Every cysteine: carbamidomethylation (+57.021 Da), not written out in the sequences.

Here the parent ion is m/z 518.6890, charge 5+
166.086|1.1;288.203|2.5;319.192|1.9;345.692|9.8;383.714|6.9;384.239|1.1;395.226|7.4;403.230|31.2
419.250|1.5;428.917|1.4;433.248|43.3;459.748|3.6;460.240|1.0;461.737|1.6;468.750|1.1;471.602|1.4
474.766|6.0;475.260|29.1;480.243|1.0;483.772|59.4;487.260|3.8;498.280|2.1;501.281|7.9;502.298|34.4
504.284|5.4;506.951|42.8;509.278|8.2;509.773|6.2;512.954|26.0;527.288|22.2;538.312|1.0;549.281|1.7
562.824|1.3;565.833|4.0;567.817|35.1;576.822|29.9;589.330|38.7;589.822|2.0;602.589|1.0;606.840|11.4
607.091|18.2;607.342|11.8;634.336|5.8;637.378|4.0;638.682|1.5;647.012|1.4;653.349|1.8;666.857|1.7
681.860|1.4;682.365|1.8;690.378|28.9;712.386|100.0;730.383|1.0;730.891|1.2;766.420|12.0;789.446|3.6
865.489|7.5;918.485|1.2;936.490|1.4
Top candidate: TM[Oxidation]KAAKILVTGPGQGRESAIREIF
ID confidence: 60%
Neutral mass: 2588.409 Da
Fragment ions: 166.086 -> y1+, 428.917 -> b13+++, 471.602 -> b14+++, 487.260 -> y13+++, 565.833 -> b11++, 653.349 -> y11++, 681.860 -> y12++, 682.365 -> y12++ isotope, 730.383 -> y13++, 730.891 -> y13++ isotope

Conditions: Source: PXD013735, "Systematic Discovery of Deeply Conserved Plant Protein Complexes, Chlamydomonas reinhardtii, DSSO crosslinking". This sample is of Chlamydomonas reinhardtii origin. Conditions of this sample: run type: fraction series; strain: UTEX 90; material: whole-cell native extract; treatment: DSSO crosslinking (0.5 mM, 1 hour); extract: size exclusion chromatography fraction of native extract; fraction: SEC fraction 6. Digest: chymotrypsin. Spectra were acquired by CID fragmentation; the instrument was Orbitrap Fusion Lumos.